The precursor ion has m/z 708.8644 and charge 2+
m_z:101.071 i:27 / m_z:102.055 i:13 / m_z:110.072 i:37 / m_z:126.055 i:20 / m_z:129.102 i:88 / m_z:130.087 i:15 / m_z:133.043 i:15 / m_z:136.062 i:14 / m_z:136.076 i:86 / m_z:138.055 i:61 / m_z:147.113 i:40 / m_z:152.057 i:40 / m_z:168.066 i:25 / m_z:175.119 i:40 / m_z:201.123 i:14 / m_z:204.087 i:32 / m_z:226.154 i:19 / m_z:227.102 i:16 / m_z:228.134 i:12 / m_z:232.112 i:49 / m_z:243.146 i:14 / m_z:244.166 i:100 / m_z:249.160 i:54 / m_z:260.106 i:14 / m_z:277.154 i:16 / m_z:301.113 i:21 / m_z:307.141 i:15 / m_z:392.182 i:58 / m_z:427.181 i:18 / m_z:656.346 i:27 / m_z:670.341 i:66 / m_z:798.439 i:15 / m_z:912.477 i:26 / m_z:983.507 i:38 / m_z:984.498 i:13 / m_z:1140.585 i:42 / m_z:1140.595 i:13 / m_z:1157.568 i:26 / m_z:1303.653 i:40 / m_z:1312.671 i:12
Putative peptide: IYDLNKPEAEPK
Confidence: 90%
Modifications: none
Elemental formula: C64H101N15O21
Precursor mass error: -10.9 ppm
Matched intensity: 57%
Bond coverage: 8 of 11
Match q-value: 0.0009
Organism: Mus musculus
Neutral mass: 1415.714 Da
Residues whose order the peaks leave open: P7-E10
Assignments: 147.113 is y1, 244.166 is y2, 670.341 is y6, 798.439 is y7, 912.477 is y8, 1140.585 is y10, 1303.653 is y11, 277.154 is b2, 392.182 is b3, 129.102 is y1-H2O, 130.087 is y1-NH3, 226.154 is y2-H2O, 249.160 is a2, 227.102 is int. PE, 228.134 is int. LN, 243.146 is int. NK, 427.181 is int. PEAE, 102.055 is imm E, 136.076 is imm Y

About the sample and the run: Organism(s): Mus musculus. Conditions of this sample: strain: NOD; material: pancreatic islets. Digested with trypsin. Spectra from timsTOF. These are deconvoluted peaks, so an ion of higher charge, the precursor included, can appear at its 1+ m/z.